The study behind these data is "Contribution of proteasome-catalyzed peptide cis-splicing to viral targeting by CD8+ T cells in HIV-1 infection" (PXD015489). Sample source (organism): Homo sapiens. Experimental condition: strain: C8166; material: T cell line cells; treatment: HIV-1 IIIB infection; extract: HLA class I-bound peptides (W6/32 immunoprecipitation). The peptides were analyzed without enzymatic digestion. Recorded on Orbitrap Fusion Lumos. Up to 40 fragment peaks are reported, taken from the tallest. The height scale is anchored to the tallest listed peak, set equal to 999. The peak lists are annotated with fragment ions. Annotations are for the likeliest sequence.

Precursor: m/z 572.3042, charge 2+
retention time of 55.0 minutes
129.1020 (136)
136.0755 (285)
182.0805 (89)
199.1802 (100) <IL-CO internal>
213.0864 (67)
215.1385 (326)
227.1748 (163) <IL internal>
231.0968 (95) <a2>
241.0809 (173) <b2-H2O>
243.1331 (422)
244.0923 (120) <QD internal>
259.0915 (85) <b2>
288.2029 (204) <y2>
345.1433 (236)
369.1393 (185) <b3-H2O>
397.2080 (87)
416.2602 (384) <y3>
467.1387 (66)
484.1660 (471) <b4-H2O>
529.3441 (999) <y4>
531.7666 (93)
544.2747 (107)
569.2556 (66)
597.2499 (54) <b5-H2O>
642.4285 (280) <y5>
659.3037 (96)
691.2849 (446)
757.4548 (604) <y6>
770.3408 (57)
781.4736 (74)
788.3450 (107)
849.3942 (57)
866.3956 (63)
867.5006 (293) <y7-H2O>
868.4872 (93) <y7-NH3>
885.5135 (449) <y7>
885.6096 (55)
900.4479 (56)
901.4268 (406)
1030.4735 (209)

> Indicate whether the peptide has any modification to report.
No, there is none to report.

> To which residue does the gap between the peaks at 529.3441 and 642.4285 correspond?
With a residue mass of 113.0841, leucine or isoleucine (L/I) matches the gap of 113.0844.

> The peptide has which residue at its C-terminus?
It is leucine or isoleucine (L/I).

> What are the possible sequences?
1. EEQDILQRL - 0.99